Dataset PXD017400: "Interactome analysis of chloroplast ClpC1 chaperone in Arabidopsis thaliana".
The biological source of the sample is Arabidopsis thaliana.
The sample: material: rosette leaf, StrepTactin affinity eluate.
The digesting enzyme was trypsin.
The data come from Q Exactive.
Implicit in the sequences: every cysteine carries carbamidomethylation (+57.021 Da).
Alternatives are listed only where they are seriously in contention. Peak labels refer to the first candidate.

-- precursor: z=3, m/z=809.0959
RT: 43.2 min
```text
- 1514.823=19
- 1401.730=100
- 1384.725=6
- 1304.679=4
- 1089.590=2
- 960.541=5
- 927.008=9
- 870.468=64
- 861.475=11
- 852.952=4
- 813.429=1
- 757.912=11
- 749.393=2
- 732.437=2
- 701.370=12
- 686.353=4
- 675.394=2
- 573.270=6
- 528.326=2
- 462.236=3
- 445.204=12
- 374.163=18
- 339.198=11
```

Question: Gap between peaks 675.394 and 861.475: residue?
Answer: The step is 186.081; tryptophan (W) has residue mass 186.079 and matches it.

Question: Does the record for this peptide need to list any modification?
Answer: Yes. To report: cyclisation to pyroglutamate on the N-terminus.

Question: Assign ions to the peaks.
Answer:
  462.236 int YVAQ
  528.326 y4
  573.270 b5
  675.394 y5
  686.353 b6
  701.370 y11 2+
  749.393 y12-NH3 2+
  757.912 y12 2+
  813.429 y13-NH3 2+
  861.475 y6
  870.468 y14 2+
  927.008 y15 2+
  960.541 y7
  1089.590 y8
  1304.679 y10
  1401.730 y11
  1514.823 y12

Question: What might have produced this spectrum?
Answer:
  (-17.03)-QYVAQIPQLPNTEVWFQRPK, probability 99%

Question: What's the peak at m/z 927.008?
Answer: The peak at m/z 927.008 is y15 2+: the last 15 residues (IPQLPNTEVWFQRPK), charge 2+.